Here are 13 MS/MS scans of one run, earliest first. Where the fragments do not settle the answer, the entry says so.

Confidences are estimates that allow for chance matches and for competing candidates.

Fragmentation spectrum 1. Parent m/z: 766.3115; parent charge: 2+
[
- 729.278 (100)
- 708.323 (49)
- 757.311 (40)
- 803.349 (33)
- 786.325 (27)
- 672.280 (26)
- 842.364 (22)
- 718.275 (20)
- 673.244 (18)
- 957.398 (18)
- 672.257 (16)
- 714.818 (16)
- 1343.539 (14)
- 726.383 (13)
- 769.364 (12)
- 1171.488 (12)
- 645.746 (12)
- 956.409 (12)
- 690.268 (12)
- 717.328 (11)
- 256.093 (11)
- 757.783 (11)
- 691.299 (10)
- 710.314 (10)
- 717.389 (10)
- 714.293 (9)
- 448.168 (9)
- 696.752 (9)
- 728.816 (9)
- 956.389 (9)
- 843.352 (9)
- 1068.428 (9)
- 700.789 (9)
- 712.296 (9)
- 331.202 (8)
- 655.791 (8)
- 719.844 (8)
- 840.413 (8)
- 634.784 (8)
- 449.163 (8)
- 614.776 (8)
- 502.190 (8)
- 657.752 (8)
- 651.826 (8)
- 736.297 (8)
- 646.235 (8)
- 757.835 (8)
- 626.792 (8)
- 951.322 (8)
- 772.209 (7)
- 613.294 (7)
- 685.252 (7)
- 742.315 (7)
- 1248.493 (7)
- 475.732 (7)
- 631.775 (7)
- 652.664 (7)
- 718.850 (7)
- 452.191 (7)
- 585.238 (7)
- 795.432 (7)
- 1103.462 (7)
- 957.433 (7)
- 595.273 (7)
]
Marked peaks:
- 331.202: y3 +PSK
- 585.238: y5 +SS(+79.97)
- 672.257: y6 +S
- 729.278: y7 +G
- 842.364: y8 +L
- 956.409: y9 +N
- 1171.488: y11 +SQ
- 1343.539: y13 +GD
- 672.280: y13 2+
- 448.168: b5
- 690.268: b7 +QN
- 803.349: b8 +L
- 714.293: y14-NH3 2+
- 673.244: b7-NH3
- 786.325: b8-NH3
- 843.352: b9-NH3
- 1103.462: b12-H3PO4
- 717.328: parent-H3PO4 2+
- 757.311: parent-H2O 2+
Interpretation: STGDSQNLGSSS(+79.97)PSK, 0.75; alternatively STGDSQNLGSS(+79.97)SPSK, 0.10; alternatively STGDSQNLGSSSPS(+79.97)K, 0.05

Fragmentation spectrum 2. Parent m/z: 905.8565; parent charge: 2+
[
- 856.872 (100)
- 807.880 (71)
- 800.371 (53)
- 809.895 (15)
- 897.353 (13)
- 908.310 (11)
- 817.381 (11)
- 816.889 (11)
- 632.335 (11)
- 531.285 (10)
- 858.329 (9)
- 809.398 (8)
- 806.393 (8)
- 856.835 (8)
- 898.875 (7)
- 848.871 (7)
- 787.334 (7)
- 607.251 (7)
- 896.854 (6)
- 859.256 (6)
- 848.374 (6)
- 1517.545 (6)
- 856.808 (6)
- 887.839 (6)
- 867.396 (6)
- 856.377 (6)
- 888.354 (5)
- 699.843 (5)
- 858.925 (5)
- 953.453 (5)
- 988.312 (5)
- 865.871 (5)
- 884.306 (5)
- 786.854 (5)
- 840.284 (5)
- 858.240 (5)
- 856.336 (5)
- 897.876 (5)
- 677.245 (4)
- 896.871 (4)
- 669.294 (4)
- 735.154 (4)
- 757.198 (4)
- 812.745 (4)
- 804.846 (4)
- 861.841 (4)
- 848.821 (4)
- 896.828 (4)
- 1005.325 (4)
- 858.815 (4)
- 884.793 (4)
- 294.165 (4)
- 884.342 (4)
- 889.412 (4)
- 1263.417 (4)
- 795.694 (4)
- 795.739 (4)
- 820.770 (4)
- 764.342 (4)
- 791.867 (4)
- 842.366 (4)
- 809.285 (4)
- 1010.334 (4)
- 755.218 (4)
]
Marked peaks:
- 531.285: y5
- 632.335: y6 +T
- 806.393: y8 +SS
- 953.453: y9 +F
- 1517.545: y13
- 294.165: b2 +RH
- 757.198: b5 +S(+79.97)S(+79.97)E
- 858.240: b6 +T
- 1005.325: b7 +F
- 988.312: b7-NH3
- 1263.417: b10-NH3
- 856.872: parent-H3PO4 2+
- 896.854: parent-H2O 2+
- 897.353: parent-NH3 2+
Interpretation: RHS(+79.97)S(+79.97)ETFSSTPSATR, 0.55; alternatively RHSS(+79.97)ET(+79.97)FSSTPSATR, 0.20; alternatively RHS(+79.97)SET(+79.97)FSSTPSATR, 0.15

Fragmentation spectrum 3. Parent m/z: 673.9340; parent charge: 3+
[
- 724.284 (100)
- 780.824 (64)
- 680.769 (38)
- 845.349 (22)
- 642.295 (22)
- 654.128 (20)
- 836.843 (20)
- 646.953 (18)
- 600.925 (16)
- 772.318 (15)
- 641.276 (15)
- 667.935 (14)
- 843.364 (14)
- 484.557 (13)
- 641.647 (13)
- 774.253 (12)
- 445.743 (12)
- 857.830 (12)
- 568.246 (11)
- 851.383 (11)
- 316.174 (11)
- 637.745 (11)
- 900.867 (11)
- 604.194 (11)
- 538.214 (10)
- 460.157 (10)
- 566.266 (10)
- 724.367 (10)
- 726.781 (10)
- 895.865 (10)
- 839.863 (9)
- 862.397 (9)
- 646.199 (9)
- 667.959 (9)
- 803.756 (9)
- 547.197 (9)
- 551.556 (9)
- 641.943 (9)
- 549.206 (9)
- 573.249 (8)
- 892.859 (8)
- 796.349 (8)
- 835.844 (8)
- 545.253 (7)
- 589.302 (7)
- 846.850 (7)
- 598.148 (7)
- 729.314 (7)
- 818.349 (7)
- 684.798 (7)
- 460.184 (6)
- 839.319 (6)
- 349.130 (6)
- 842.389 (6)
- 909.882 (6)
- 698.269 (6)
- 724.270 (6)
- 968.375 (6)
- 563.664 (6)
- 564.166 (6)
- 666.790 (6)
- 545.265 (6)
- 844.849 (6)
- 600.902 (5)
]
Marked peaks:
- 774.253: y6
- 680.769: y11 2+
- 724.284: y12 2+ +S
- 780.824: y13 2+ +L
- 844.849: y14 2+ +Q
- 573.249: b5
- 566.266: b10 2+
- 772.318: y13-NH3 2+
- 835.844: y14-H2O 2+
- 900.867: y15-NH3 2+
- 729.314: b7-H2O
- 842.389: b8-H2O
- 843.364: b8-NH3
- 545.253: a5
- 641.276: parent-H3PO4 3+
- 667.935: parent-H2O 3+
Interpretation: SDEQLSSLDRDSGQC(+57.02)S(+79.97)R, 0.55; alternatively SDEQLSSLDRDS(+79.97)GQC(+57.02)SR, 0.35

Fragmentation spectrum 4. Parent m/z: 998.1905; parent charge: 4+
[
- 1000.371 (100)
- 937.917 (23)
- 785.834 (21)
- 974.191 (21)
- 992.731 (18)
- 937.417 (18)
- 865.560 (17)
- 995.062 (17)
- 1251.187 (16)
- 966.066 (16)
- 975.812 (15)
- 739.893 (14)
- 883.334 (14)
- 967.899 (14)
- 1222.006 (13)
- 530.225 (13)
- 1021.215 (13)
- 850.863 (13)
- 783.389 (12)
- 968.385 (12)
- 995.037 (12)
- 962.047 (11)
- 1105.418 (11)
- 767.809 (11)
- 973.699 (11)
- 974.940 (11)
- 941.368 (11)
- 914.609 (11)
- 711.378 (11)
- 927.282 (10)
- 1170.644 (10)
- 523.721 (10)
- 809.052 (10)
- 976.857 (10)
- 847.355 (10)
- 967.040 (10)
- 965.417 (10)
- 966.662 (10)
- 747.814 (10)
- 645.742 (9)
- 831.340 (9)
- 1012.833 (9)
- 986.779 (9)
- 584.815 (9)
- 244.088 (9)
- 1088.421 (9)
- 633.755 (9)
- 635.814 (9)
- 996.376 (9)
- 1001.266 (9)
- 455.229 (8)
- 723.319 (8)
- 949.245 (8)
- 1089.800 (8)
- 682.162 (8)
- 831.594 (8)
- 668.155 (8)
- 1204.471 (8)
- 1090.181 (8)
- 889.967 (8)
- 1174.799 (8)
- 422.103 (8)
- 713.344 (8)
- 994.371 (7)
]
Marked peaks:
- 584.815: y11 2+
- 711.378: y14 2+ +PGV
- 739.893: y15 2+ +G
- 244.088: b3 +GAD
- 523.721: b9 2+
- 976.857: b17 2+
- 1105.418: b19 2+ +QE
- 941.368: b26 3+
- 973.699: parent-H3PO4 4+
Interpretation: GADPES(+79.97)PRREEMGC(+57.02)NADQESQSGPGVPQTQGGEVKPK, 0.60

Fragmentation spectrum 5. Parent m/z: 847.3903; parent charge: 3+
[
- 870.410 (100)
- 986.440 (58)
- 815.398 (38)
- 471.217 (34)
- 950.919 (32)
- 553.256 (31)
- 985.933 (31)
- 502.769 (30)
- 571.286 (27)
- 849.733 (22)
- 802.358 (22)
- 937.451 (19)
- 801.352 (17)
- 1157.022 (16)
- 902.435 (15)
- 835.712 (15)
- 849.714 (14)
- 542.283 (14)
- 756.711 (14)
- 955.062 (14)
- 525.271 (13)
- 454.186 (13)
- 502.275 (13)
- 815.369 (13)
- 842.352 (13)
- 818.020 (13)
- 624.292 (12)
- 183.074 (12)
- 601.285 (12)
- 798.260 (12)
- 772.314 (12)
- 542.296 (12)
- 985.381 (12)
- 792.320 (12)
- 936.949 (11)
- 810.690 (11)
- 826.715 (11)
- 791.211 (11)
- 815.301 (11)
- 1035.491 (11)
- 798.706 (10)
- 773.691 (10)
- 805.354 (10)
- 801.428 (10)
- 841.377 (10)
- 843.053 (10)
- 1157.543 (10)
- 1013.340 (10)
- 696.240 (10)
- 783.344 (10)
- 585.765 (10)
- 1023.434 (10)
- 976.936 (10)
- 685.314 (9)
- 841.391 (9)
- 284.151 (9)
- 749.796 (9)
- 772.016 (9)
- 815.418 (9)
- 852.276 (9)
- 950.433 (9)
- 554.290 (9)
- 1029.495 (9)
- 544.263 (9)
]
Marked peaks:
- 986.440: y10
- 585.765: y12 2+ +SP
- 685.314: y14 2+ +AQ
- 870.410: y18 2+
- 985.933: y20 2+ +AC(+57.02)
- 471.217: b5
- 801.352: b8 +VAC(+57.02)
- 936.949: y20-H3PO4 2+
- 976.936: y20-H2O 2+
- 454.186: b5-NH3
- 553.256: b6-NH3
- 624.292: b7-NH3
- 783.344: b8-H2O
- 841.391: parent-H2O 3+
- 937.451: y20-H3PO4 2+ iso1
Interpretation: VEGNAVAC(+57.02)PVSSAQSPPHS(+79.97)AGAPAAK, 0.55; alternatively VEGNAVAC(+57.02)PVSSAQS(+79.97)PPHSAGAPAAK, 0.35

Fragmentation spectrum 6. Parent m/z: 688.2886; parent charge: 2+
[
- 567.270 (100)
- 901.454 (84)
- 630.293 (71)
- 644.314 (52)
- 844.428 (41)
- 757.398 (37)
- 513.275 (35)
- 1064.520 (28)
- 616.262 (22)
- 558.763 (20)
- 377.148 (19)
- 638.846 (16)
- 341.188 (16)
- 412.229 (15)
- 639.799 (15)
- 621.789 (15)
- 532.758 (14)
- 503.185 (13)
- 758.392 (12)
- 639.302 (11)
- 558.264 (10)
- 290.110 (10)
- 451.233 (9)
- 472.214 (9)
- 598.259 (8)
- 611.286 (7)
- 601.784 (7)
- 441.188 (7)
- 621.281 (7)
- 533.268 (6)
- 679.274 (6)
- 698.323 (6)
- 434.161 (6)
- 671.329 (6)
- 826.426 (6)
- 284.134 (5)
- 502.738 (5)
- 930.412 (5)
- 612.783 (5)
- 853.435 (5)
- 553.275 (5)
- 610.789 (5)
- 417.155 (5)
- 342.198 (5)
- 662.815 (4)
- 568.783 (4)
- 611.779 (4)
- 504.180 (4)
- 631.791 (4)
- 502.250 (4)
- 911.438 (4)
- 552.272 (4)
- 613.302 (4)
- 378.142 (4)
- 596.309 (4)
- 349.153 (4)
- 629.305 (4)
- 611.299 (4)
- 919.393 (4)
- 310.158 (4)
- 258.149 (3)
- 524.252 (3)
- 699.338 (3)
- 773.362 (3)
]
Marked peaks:
- 341.188: y3 +HGK
- 412.229: y4 +A
- 513.275: y5 +T
- 644.314: y6 +M
- 757.398: y7 +L
- 844.428: y8 +S
- 901.454: y9 +G
- 451.233: y9 2+
- 1064.520: y10 +Y
- 532.758: y10 2+
- 616.262: y11 2+ +S(+79.97)
- 826.426: y8-H2O
- 524.252: y10-NH3 2+
- 567.270: y11-H3PO4 2+
- 610.789: y12-H3PO4 2+
- 377.148: b4-H3PO4
- 434.161: b5-H3PO4
- 639.302: parent-H3PO4 2+
- 679.274: parent-H2O 2+
- 441.188: internal MTAH
- 611.286: y12-H3PO4 2+ iso1
- 639.799: parent-H3PO4 2+ iso1
Interpretation: GSS(+79.97)YGSLMTAHGK, 0.99
Monoisotopic mass: 1374.5639 Da | Matched intensity: 62%

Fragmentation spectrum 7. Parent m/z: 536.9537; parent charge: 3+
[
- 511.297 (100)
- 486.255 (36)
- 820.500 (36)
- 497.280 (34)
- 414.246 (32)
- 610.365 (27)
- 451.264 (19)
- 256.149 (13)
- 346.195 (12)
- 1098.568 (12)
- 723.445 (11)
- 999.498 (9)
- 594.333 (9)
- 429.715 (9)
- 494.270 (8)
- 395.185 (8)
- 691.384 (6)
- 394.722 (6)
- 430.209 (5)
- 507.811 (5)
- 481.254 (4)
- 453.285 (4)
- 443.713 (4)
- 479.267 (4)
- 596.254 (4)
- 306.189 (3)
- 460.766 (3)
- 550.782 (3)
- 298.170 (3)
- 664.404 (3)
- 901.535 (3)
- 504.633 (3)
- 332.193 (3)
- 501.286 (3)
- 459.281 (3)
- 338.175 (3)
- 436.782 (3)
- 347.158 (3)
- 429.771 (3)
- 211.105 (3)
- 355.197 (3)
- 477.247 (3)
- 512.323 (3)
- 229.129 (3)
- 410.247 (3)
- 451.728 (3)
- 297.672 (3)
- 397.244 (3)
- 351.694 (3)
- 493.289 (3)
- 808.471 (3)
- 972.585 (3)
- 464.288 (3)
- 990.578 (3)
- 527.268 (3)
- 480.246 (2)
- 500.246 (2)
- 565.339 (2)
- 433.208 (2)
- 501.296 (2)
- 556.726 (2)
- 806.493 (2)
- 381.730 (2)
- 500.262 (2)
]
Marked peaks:
- 511.297: y5
- 256.149: y5 2+
- 610.365: y6 +V
- 723.445: y7 +L
- 820.500: y8 +P
- 459.281: y9 2+ +P
- 507.811: y10 2+ +P
- 414.246: b3 +RKE
- 395.185: b6 2+ +T(+79.97)PP
- 443.713: b7 2+ +P
- 999.498: b8 +L
- 1098.568: b9 +V
- 229.129: y2-NH3
- 494.270: y5-NH3
- 497.280: b4-H3PO4
- 594.333: b5-H3PO4
- 297.672: b5-H3PO4 2+
- 691.384: b6-H3PO4
- 346.195: b6-H3PO4 2+
- 394.722: b7-H3PO4 2+
- 901.535: b8-H3PO4
- 451.264: b8-H3PO4 2+
Interpretation: RKET(+79.97)PPPLVPPAAR, 0.99
Monoisotopic mass: 1607.8549 Da | Matched intensity: 69% | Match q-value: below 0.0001

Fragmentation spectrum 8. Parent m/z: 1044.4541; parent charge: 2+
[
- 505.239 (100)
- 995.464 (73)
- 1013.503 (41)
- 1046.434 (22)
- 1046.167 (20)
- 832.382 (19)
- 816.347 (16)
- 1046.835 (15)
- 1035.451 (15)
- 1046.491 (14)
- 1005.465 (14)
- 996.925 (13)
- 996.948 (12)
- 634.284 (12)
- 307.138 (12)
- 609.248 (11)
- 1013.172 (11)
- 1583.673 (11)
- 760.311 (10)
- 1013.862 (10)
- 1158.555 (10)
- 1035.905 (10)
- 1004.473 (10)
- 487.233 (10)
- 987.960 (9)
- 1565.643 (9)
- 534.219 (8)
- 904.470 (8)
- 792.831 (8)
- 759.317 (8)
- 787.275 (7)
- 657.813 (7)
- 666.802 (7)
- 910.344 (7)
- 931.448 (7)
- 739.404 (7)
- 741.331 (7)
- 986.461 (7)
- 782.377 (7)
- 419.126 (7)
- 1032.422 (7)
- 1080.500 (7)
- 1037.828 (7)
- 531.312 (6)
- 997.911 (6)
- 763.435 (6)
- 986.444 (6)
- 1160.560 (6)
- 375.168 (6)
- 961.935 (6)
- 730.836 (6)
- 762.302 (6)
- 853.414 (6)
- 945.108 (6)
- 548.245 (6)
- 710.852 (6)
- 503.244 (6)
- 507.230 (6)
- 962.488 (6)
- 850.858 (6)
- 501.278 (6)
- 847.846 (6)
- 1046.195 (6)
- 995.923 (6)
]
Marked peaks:
- 307.138: y2 +C(+57.02)K
- 505.239: y4 +PT
- 634.284: y5 +E
- 832.382: y7 +PT
- 609.248: b6
- 1583.673: b15
- 487.233: y4-H2O
- 534.219: b5-H2O
- 759.317: b8-H2O
- 816.347: b9-H2O
- 1158.555: b12-H3PO4
- 1565.643: b15-H2O
- 995.464: parent-H3PO4 2+
- 1035.451: parent-H2O 2+
Interpretation: SSETFGPAGVRS(+79.97)PTEPTC(+57.02)K, 0.90
Monoisotopic mass: 2086.9031 Da | Matched intensity: 41% | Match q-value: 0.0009

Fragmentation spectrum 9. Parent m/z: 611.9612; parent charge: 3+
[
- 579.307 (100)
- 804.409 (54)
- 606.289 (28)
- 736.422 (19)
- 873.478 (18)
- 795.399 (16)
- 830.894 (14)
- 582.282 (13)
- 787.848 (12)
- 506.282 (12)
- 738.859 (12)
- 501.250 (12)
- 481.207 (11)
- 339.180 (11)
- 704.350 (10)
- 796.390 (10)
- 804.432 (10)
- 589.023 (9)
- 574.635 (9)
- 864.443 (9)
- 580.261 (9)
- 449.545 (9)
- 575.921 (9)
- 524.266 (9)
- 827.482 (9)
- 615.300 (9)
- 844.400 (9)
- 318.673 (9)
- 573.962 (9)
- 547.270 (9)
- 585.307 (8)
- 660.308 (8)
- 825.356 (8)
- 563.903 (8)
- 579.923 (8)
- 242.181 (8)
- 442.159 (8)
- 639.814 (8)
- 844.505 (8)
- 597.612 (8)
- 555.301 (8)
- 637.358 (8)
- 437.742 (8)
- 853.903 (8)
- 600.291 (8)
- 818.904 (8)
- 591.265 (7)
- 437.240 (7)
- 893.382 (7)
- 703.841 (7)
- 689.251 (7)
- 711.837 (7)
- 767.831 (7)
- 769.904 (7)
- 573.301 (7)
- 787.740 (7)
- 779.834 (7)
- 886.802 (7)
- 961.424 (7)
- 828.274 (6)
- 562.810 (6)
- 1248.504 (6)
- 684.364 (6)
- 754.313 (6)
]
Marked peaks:
- 736.422: y6
- 873.478: y7 +H
- 437.240: y7 2+
- 769.904: y13 2+
- 961.424: b8
- 481.207: b8 2+
- 787.848: b13 2+
- 844.400: b14 2+ +L
- 804.409: y14-H3PO4 2+
- 582.282: b10-H3PO4 2+
- 738.859: b13-H3PO4 2+
- 795.399: b14-H3PO4 2+
- 579.307: parent-H3PO4 3+
- 606.289: parent-NH3 3+
- 437.742: y7 2+ iso1
Interpretation: KS(+79.97)ENTAIHHYLEALK, 0.80; alternatively KSENT(+79.97)AIHHYLEALK, 0.20

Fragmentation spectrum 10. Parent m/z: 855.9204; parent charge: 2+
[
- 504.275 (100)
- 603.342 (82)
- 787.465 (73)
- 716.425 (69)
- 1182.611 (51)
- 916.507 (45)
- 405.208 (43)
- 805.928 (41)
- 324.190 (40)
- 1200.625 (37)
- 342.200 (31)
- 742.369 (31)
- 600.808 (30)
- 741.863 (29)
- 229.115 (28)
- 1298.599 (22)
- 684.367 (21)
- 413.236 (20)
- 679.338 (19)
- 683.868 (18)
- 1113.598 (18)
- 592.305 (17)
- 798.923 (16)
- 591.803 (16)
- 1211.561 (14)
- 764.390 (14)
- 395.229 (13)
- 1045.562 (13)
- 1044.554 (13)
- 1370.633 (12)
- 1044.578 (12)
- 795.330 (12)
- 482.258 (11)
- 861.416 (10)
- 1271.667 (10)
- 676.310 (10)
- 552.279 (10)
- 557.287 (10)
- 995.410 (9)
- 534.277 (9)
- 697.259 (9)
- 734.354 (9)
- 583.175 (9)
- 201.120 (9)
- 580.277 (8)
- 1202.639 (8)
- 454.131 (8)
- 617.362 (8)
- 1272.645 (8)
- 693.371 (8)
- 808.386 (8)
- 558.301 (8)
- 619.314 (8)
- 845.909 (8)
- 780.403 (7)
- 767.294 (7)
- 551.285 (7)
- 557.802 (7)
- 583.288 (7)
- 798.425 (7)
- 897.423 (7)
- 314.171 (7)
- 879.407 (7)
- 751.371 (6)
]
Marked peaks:
- 405.208: y3 +TER
- 504.275: y4 +V
- 603.342: y5 +V
- 716.425: y6 +L
- 787.465: y7 +A
- 916.507: y8 +E
- 1044.578: y9 +Q
- 1211.561: y10 +S(+79.97)
- 1298.599: y11 +S
- 741.863: y13 2+ +LA
- 229.115: b2 +EV
- 342.200: b3 +L
- 413.236: b4 +A
- 795.330: b7 +SS(+79.97)Q
- 995.410: b9 +EA
- 1113.598: y10-H3PO4
- 1200.625: y11-H3PO4
- 600.808: y11-H3PO4 2+
- 1271.667: y12-H3PO4
- 676.310: y12-H2O 2+
- 324.190: b3-H2O
- 395.229: b4-H2O
- 482.258: b5-H2O
- 897.423: b9-H3PO4
- 201.120: a2
- 314.171: internal EAL
- 454.131: internal ASS(+79.97)Q
- 742.369: y13 2+ iso1
Interpretation: EVLASS(+79.97)QEALVVTER, 0.99
Monoisotopic mass: 1709.8237 Da | Matched intensity: 65% | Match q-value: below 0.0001

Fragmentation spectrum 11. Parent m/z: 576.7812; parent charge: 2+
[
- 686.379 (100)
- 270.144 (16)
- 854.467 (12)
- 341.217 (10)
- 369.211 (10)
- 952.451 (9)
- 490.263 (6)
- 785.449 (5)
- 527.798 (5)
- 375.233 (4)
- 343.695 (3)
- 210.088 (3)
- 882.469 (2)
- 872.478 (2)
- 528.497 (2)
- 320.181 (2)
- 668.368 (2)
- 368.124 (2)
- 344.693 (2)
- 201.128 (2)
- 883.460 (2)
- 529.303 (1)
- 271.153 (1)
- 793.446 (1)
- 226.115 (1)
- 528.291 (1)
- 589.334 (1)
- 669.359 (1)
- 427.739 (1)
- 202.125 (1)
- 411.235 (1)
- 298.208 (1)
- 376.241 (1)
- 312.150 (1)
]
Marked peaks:
- 375.233: y3 +LSR
- 490.263: y4 +D
- 589.334: y5 +V
- 686.379: y6 +P
- 343.695: y6 2+
- 785.449: y7 +V
- 952.451: y8 +S(+79.97)
- 368.124: b3 +SLS(+79.97)
- 668.368: y6-H2O
- 669.359: y6-NH3
- 854.467: y8-H3PO4
- 427.739: y8-H3PO4 2+
- 270.144: b3-H3PO4
- 369.211: b4-H3PO4
- 793.446: b8-H3PO4
- 527.798: parent-H3PO4 2+
Interpretation: SLS(+79.97)VPVDLSR, 0.98
Monoisotopic mass: 1151.5588 Da | Matched intensity: 83%

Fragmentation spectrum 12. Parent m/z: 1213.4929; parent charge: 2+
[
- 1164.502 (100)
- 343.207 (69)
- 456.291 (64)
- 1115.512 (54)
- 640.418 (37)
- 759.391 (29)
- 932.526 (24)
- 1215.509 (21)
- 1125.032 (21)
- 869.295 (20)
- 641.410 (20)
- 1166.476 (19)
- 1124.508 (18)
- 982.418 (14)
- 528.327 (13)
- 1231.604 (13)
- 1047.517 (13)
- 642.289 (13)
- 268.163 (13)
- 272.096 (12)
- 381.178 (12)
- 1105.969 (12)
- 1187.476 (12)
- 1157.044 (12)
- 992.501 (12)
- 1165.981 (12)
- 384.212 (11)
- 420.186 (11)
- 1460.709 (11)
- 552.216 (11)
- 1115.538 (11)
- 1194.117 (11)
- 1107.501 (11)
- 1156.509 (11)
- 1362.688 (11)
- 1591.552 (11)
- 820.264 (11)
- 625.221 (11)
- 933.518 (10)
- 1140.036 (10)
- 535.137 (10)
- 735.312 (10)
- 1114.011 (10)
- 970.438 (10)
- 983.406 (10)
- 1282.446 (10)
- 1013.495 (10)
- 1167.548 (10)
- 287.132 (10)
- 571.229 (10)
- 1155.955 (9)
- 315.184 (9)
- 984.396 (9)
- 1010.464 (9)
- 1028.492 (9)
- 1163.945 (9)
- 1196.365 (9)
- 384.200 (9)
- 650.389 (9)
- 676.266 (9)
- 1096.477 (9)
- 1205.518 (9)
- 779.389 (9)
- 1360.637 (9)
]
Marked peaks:
- 343.207: y3 +PAR
- 456.291: y4 +L
- 640.418: y6 +LA
- 932.526: y8 +EY
- 315.184: b2 +WK
- 869.295: b6
- 1231.604: y11-H3PO4
- 1360.637: y12-H3PO4
- 384.200: b3-H3PO4
- 642.289: b5-H3PO4
- 1164.502: parent-H3PO4 2+
Interpretation: WKS(+79.97)EEEVES(+79.97)DDEYLALPAR, 0.99
Monoisotopic mass: 2424.9764 Da | Matched intensity: 35% | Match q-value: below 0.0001

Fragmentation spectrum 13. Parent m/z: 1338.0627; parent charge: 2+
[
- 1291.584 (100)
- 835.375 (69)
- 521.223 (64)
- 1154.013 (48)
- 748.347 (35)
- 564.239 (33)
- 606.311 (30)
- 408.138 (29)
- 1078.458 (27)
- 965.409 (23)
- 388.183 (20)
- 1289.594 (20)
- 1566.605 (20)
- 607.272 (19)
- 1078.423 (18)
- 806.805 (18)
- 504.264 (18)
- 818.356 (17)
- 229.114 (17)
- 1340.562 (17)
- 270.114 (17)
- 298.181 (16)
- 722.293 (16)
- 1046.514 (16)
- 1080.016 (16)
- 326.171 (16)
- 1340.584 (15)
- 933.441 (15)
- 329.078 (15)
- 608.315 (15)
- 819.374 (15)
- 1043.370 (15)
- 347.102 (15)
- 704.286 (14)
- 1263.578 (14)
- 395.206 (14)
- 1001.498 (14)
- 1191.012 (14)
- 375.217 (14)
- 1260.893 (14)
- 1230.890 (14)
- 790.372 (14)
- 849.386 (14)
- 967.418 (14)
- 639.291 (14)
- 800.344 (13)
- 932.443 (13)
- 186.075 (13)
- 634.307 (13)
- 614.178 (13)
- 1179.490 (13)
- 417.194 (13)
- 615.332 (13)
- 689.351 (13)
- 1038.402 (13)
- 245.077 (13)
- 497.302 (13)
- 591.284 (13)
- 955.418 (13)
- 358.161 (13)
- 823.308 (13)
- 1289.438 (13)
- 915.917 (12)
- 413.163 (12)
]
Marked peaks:
- 375.217: y3 +DIK
- 504.264: y4 +E
- 229.114: b2 +LD
- 358.161: b3 +E
- 521.223: b4 +Y
- 634.307: b5 +L
- 748.347: b6 +N
- 835.375: b7 +S
- 932.443: b8 +P
- 1043.370: y8-H2O
- 1078.423: y9-H3PO4
- 1566.605: y13-CH4SO
- 806.805: y13-H2O 2+
- 818.356: b7-NH3
- 606.311: a5
- 326.171: internal LPD
- 408.138: internal DEY
- 933.441: b8 iso1
Interpretation: LDEYLNSPLPDEIDENS(+79.97)M(+15.99)EDIK, 0.90
Monoisotopic mass: 2674.1245 Da | Matched intensity: 35% | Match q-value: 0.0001

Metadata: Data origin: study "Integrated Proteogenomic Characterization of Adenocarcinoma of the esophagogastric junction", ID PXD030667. The sample analysed here came from Homo sapiens. The enzyme used for digestion was trypsin. Acquisition was done on autoflex.